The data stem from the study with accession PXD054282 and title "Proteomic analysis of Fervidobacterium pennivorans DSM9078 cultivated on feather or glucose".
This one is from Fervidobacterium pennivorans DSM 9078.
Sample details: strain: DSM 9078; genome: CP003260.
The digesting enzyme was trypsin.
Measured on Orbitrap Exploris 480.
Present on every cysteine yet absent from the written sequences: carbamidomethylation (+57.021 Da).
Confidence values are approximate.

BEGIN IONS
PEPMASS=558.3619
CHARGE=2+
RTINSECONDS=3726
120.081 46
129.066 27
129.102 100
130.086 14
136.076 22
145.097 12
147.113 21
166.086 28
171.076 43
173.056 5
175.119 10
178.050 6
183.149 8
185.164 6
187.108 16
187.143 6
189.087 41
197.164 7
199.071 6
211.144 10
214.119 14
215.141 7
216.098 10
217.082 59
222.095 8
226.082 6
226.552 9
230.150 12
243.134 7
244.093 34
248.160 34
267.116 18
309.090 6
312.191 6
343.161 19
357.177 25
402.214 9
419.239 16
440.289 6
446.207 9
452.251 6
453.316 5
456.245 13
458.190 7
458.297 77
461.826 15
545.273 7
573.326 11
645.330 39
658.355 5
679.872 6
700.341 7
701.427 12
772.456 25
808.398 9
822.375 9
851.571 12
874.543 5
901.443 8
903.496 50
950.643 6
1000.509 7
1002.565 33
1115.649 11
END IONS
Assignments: y1 = 166.086 | y8 = 874.543 | b8 = 851.571 | b9 = 950.643 | b4-H2O = 453.316 | imm. F = 120.081
Potential peptides: {"KLTKPLLGVF": "tentative"}
Observed mass: 1114.709 Da